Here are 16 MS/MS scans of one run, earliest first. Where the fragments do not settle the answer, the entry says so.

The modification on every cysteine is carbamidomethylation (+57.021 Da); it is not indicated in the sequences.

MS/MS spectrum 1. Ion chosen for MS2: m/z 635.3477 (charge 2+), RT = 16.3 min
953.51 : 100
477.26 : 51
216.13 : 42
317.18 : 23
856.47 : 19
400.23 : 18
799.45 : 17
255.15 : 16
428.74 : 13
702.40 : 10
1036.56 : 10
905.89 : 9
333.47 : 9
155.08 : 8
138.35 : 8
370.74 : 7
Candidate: SKTPGPGAQSALR - strong
Fragment matches:
953.51,y10
477.26,y10^2
216.13,b2
317.18,b3
856.47,y9
400.23,y8^2
799.45,y8
428.74,y9^2
702.40,y7
1036.56,y11-H2O
155.08,int PG

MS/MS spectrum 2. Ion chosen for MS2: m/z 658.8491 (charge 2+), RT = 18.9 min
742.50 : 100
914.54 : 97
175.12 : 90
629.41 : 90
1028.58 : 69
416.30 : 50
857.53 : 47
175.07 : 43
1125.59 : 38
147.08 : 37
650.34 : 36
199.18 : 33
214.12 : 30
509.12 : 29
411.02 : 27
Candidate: SSNNGDINVIKR - very strong
Fragment matches:
742.50,y6
914.54,y8
175.12,y1
629.41,y5
1028.58,y9
416.30,y3
857.53,y7
175.07,b2
1125.59,y10-NH3
147.08,a2
650.34,p-NH3^2
214.12,int NV

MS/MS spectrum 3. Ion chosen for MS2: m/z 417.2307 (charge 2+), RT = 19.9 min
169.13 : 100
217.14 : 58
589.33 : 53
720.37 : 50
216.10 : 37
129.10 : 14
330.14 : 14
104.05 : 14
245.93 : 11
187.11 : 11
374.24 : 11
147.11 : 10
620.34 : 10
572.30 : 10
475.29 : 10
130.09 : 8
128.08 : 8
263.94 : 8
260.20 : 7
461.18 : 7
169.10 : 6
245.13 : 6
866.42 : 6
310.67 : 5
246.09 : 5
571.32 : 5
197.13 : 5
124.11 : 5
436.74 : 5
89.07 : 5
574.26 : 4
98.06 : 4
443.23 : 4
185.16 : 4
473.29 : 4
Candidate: LMNTNIK - very strong
Fragment matches:
217.14,a2
589.33,y5
720.37,y6
216.10,int NT
129.10,y1-H2O
330.14,int NTN
104.05,M immonium
374.24,y3
147.11,y1
572.30,y5-NH3
475.29,y4
130.09,y1-NH3
260.20,y2
461.18,int MNTN
245.13,b2
246.09,int MN
571.32,y5-H2O
574.26,b5

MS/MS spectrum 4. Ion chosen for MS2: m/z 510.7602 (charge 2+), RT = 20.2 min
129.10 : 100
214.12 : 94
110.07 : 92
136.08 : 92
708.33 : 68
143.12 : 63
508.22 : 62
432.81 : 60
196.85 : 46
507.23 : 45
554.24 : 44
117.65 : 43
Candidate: VNVSLSNCK - strong
Fragment matches:
129.10,y1-H2O
214.12,b2
708.33,y6
508.22,y4

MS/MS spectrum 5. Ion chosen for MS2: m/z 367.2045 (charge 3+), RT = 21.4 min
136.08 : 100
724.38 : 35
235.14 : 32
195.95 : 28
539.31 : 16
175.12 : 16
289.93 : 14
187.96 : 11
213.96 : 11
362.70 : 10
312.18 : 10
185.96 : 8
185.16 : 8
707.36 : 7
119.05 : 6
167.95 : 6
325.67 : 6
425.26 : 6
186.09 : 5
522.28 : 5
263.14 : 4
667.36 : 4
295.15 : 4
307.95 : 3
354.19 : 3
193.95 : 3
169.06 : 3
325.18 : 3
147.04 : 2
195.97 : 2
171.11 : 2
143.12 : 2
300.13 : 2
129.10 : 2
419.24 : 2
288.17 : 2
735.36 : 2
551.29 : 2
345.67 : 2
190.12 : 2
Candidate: YVIGQNLHR - very strong
Fragment matches:
136.08,Y immonium
724.38,y6
235.14,a2
539.31,y4
175.12,y1
362.70,y6^2
312.18,y2
707.36,y6-NH3
325.67,y5-NH3^2
425.26,y3
186.09,int GQ
522.28,y4-NH3
263.14,b2
667.36,y5
295.15,y2-NH3
354.19,y6-NH3^2
171.11,int IG
143.12,int IG-CO
300.13,int GQN
419.24,y7^2

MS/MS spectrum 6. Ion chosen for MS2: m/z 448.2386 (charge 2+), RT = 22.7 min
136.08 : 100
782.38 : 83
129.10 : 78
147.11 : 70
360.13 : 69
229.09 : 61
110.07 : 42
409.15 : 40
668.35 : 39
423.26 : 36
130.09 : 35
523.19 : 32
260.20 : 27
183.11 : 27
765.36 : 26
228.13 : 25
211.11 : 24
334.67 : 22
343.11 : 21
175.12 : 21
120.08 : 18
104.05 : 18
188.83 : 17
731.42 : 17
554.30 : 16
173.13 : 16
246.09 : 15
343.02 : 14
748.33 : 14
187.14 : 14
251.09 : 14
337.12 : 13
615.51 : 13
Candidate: INNMYIK - moderate; else LNNMYLK - very weak
These differ only by I and L, which have the same mass.
Fragment matches, taking the likeliest candidate:
136.08,Y immonium
782.38,y6
129.10,y1-H2O
147.11,y1
360.13,int NNM
229.09,int NN
409.15,int NMY
668.35,y5
423.26,y3
130.09,y1-NH3
260.20,y2
765.36,y6-NH3
228.13,b2
211.11,b2-NH3
334.67,y5^2
104.05,M immonium
554.30,y4
246.09,int NM

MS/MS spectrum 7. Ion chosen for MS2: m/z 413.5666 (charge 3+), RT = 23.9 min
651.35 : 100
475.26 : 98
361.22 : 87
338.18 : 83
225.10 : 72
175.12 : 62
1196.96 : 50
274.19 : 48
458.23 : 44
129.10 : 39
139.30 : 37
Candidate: ISHVVDINSVR - very strong
Fragment matches:
651.35,b6
475.26,y4
361.22,y3
338.18,b3
225.10,int SH
175.12,y1
274.19,y2
458.23,y4-NH3

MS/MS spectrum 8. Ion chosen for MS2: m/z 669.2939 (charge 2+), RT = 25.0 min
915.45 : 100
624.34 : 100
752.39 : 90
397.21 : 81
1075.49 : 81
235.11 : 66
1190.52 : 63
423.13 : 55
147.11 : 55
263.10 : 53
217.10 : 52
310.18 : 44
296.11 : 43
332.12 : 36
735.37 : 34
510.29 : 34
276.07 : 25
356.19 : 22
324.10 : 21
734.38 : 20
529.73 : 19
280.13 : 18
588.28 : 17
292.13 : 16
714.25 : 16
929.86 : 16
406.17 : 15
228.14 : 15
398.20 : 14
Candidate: FDCYQNLSYK - very strong
Fragment matches:
915.45,y7
624.34,y5
752.39,y6
397.21,y3
1075.49,y8
235.11,a2
1190.52,y9
423.13,b3
147.11,y1
263.10,b2
310.18,y2
296.11,int CY-CO
735.37,y6-NH3
510.29,y4
276.07,int DC
356.19,int QNL
324.10,int CY
734.38,y6-H2O
529.73,y8-NH3^2
292.13,int YQ
714.25,b5
406.17,int YQN
228.14,int NL

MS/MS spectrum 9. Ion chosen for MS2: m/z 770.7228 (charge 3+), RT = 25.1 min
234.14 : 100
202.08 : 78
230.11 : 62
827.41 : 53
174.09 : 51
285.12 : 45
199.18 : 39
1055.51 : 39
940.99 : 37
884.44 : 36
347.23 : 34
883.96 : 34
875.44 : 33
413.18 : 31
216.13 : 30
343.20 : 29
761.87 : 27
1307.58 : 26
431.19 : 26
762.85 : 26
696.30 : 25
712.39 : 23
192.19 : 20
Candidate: NSTQIIIENNKNNDTTYISK - strong
Fragment matches:
234.14,y2
202.08,b2
230.11,int TQ
827.41,y7
174.09,a2
285.12,b3-H2O
1055.51,y9
347.23,y3
883.96,y15^2
875.44,y15-NH3^2
413.18,b4-H2O
216.13,y2-H2O
343.20,int TQI
761.87,y13-H2O^2
431.19,b4
712.39,y6

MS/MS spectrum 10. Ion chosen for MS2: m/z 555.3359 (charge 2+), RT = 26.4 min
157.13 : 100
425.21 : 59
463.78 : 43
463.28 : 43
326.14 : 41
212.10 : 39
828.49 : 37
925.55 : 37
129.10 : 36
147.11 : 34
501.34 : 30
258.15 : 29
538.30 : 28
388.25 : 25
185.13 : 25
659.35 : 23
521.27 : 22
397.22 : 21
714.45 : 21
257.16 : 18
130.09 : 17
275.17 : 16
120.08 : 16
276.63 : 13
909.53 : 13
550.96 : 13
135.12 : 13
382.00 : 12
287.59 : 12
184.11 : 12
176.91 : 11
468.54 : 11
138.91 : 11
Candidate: AIPNNVIIQK - very strong
Fragment matches:
157.13,a2
425.21,int PNNV
463.78,y8^2 13C
463.28,y8^2
326.14,int PNN
212.10,int PN
828.49,y7
925.55,y8
129.10,y1-H2O
147.11,y1
501.34,y4
258.15,y2-NH3
538.30,int PNNVI
388.25,y3
185.13,b2
714.45,y6
257.16,y2-H2O
130.09,y1-NH3
275.17,y2
184.11,int PN-CO

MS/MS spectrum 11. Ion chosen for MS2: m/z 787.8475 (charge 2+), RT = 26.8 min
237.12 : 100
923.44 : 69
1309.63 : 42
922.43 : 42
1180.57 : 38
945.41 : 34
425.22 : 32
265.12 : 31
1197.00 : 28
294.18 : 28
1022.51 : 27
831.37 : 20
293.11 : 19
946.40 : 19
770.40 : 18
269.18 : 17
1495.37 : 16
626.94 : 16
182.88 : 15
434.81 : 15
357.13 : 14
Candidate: SSNNNLNNEYMFK - strong
Fragment matches:
945.41,y7
425.22,y3
294.18,y2
831.37,y6

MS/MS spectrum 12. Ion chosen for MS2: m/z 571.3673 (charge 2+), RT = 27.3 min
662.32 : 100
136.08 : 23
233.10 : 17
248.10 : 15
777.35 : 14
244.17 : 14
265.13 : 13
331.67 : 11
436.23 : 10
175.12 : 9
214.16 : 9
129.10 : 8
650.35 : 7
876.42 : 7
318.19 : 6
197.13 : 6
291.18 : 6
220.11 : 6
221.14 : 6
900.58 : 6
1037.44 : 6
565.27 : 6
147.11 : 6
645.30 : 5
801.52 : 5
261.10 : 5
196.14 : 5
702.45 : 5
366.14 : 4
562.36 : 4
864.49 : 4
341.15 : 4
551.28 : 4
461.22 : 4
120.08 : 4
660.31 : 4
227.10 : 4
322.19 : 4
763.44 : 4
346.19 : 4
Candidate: QIVVNSILKK - strong
Fragment matches:
214.16,a2
129.10,y1-H2O
900.58,y8
147.11,y1
801.52,y7
702.45,y6
562.36,p-H2O^2

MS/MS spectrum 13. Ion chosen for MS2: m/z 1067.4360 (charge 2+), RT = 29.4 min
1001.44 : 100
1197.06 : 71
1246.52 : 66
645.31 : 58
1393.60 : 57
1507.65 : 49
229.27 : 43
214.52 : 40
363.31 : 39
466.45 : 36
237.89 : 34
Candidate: YSMNMNFNMQNNNNNQR - strong
Fragment matches:
1001.44,y8
1246.52,y10
645.31,y5
1393.60,y11
1507.65,y12

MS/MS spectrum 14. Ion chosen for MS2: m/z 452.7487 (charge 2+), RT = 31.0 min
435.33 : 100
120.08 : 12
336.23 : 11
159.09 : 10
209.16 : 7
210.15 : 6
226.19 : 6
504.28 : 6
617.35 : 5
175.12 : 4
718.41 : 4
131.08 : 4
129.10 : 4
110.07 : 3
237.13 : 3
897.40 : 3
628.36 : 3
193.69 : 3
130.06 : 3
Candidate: WTILSER - strong
Fragment matches:
159.09,W immonium
504.28,y4
617.35,y5
175.12,y1
718.41,y6

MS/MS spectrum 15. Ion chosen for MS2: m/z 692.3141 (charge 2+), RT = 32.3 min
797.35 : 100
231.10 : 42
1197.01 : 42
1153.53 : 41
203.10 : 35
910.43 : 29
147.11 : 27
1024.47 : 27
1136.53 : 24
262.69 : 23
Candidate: TEENIFENMTR - strong
Fragment matches:
797.35,y6
231.10,b2
1153.53,y9
203.10,a2
910.43,y7
1024.47,y8

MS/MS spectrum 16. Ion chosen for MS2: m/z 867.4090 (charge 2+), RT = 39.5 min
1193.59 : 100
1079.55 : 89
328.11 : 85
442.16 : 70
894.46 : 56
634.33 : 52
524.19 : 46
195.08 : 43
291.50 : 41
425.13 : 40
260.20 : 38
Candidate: NPDDVNANFLNEMIK - strong
Fragment matches:
1193.59,y10
1079.55,y9
328.11,int PDD
442.16,b4
894.46,y7
634.33,y5
524.19,b5-NH3
195.08,b2-NH3
425.13,b4-NH3
260.20,y2

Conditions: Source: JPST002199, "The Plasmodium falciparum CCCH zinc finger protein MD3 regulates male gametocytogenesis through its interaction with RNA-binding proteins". Experimental condition: organism: Plasmodium falciparum. Protein digestion was performed with trypsin. Fragmentation | HCD.